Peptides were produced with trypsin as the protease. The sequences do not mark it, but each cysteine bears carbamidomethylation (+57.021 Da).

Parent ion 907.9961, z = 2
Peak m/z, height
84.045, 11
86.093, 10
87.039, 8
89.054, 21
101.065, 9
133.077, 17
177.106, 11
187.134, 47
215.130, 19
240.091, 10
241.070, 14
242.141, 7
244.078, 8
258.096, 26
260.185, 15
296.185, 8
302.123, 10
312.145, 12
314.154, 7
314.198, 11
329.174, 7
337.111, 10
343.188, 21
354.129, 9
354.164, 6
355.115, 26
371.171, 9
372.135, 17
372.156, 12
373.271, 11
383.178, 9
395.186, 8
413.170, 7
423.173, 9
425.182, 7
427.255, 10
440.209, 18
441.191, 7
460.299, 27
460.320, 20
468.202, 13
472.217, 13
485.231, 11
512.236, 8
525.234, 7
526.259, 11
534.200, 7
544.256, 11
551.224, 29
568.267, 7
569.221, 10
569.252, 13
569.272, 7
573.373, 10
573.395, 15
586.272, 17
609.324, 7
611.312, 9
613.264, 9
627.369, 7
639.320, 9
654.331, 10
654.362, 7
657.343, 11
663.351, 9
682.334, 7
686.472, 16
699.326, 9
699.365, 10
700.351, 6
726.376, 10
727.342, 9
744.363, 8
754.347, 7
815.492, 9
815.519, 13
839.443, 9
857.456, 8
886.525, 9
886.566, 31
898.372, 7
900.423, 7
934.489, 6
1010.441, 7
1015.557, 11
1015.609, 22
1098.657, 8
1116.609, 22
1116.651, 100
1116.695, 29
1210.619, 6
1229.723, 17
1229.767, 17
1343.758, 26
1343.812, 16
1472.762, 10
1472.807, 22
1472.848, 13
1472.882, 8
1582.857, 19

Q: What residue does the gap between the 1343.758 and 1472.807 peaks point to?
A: The observed gap, 129.049, agrees with the residue mass of glutamate (E), 129.043.

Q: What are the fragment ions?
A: 460.32: y(4) | 573.40: y(5) | 686.47: y(6) | 815.52: y(7) | 886.57: y(8) | 1015.61: y(9) | 1116.65: y(10) | 1229.72: y(11) | 1343.76: y(12) | 1472.81: y(13) | 586.27: b(5) | 699.37: b(6) | 1098.66: y(10)-H2O | 1582.86: y(14)-H2O | 568.27: b(5)-H2O | 569.25: b(5)-NH3 | 682.33: b(6)-NH3 | 427.26: AELL internal | 485.23: LQEN internal | 84.05: immonium E-H2O | 86.09: immonium L/I

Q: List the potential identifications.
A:
  TLQENITEAELLSLIK 99%

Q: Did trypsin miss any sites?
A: None.

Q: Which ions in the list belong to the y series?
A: y4, y5, y6, y7, y8, y9, y10, y11, y12 and y13.

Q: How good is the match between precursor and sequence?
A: Theoretical m/z 908.0091; mass error -14.3 ppm.